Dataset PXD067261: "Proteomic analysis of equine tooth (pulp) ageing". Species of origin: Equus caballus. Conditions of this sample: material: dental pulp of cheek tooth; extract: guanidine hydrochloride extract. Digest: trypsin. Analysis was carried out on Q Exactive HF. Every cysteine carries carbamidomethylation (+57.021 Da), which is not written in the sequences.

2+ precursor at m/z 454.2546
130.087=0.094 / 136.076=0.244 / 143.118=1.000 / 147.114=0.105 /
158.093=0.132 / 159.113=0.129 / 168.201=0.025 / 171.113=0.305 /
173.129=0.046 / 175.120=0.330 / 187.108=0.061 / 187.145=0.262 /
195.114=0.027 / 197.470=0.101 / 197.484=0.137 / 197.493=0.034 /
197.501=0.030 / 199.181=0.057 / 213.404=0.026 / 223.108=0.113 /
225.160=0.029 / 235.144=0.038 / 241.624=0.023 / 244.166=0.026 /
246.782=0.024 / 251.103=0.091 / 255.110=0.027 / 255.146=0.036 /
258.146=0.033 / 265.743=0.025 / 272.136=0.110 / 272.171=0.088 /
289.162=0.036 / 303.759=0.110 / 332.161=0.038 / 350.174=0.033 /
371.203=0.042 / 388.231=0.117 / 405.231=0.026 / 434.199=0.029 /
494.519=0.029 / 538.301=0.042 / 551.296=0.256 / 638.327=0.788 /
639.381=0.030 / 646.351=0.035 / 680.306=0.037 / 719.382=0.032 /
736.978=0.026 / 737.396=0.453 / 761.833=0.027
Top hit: GIVSYVNR
Confidence in the match: confident
Modified residues: none
Elemental formula: C40H66N12O12
Calculated mass: 906.4923 Da
Assigned peaks: Y immonium at 136.076 | a(2) at 143.118 | y(1)-NH3 at 158.093 | VS-CO internal at 159.113 | b(2) at 171.113 | y(1) at 175.120 | VS internal at 187.108 | SY-CO internal at 223.108 | SY internal at 251.103 | y(2)-NH3 at 272.136 | y(2) at 289.162 | VSY-H2O internal at 332.161 | VSY internal at 350.174 | y(3)-NH3 at 371.203 | y(3) at 388.231 | y(4) at 551.296 | y(5) at 638.327 | y(6)-H2O at 719.382 | y(6) at 737.396